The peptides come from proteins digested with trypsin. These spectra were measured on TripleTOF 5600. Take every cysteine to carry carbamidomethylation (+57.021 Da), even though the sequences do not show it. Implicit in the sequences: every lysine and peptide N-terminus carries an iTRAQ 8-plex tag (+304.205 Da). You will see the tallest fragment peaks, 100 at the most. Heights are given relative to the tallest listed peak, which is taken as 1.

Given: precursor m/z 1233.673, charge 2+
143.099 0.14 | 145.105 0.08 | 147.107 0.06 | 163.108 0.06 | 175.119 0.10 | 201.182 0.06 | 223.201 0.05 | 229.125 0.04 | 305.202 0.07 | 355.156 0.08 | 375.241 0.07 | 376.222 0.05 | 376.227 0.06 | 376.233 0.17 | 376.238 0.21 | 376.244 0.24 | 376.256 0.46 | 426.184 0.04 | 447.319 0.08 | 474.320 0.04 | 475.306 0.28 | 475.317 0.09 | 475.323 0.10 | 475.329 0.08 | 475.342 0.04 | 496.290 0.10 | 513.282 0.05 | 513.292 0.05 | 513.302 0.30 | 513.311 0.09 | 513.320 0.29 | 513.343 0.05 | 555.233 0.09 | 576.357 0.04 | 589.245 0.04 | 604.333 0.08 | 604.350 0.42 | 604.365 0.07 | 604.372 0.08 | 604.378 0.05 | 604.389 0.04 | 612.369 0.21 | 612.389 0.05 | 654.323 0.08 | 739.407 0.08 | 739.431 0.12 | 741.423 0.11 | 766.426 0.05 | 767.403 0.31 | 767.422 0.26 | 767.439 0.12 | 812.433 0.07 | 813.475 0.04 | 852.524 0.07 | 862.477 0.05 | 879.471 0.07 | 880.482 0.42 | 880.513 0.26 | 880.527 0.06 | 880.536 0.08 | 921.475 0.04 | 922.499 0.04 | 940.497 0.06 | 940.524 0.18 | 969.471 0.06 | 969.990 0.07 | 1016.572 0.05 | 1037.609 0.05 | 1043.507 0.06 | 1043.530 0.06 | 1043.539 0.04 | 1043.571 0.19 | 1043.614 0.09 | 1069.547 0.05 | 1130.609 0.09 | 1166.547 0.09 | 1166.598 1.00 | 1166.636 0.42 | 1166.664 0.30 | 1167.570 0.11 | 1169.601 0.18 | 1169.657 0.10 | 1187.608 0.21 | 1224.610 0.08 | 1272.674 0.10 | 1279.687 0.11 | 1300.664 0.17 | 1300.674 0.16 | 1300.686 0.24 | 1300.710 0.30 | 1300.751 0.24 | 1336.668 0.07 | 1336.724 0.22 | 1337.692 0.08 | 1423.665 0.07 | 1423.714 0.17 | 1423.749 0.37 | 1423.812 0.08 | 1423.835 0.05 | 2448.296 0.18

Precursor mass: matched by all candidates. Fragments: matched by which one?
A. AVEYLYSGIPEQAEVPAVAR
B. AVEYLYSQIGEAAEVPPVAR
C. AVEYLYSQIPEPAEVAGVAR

A, which is AVEYLYSGIPEQAEVPAVAR. b and y ions matched: 19 for A, 11 for B and 10 for C.

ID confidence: firm, 99%
Fragment ions: 175.119 (y1) | 229.125 (y2-NH3) | 376.256 (b1) | 447.319 (a2) | 475.317 (b2) | 496.290 (y5-NH3) | 513.311 (y5) | 576.357 (a3) | 604.365 (b3) | 612.389 (y6) | 739.431 (a4) | 741.423 (y7) | 767.422 (b4) | 880.513 (b5) | 922.499 (y9-H2O) | 940.524 (y9) | 1043.571 (b6) | 1069.547 (y10) | 1130.609 (b7) | 1166.598 (y11) | 1169.601 (b8-H2O) | 1187.608 (b8) | 1279.687 (y12) | 1300.710 (b9) | 1336.724 (y13) | 1423.749 (y14)